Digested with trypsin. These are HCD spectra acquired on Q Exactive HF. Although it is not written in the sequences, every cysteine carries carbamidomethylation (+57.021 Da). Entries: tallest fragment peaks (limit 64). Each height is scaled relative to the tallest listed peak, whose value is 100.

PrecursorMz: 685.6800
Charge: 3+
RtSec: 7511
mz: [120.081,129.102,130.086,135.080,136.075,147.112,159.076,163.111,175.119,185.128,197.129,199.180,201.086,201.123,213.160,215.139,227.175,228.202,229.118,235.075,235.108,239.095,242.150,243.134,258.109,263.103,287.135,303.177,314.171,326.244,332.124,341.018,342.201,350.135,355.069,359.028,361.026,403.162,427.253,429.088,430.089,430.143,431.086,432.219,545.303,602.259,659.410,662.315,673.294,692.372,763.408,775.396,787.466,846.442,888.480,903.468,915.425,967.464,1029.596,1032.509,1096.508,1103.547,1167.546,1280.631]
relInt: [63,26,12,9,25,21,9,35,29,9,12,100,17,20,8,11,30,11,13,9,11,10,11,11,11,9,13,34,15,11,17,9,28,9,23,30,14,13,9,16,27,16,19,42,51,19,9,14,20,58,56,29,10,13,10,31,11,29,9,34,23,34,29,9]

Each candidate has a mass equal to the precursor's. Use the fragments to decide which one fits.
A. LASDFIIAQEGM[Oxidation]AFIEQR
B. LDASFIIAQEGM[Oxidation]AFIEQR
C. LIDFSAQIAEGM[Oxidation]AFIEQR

Best fit: C
In terms of matched b and y ions, the counts are 9 for A, 9 for B and 14 for C.

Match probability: 99%
Ion assignments: a2 = 199.180 | imm(F) = 120.081 | y5 = 692.372 | y6 = 763.408 | y4 = 545.303 | y3 = 432.219 | y10-CH4SO = 1103.547 | y9-CH4SO = 1032.509 | y2 = 303.177 | y8-CH4SO = 903.468 | b2 = 227.175 | y10 = 1167.546 | y8 = 967.464 | y1 = 175.119 | b7 = 775.396 | b3 = 342.201 | y9 = 1096.508 | internal-ID-CO = 201.123 | internal-DFS-H2O = 332.124 | internal-AE = 201.086 | internal-IAE = 314.171 | internal-ID = 229.118 | internal-SAQ = 287.135 | y7-CH4SO = 846.442 | internal-EQ = 258.109 | internal-FS = 235.108 | internal-IE = 243.134 | internal-QI = 242.150 | internal-IE-CO = 215.139 | b8 = 888.480 | internal-DF = 263.103 | internal-DFS = 350.135 | internal-IA = 185.128 | internal-SA = 159.076 | y11 = 1280.631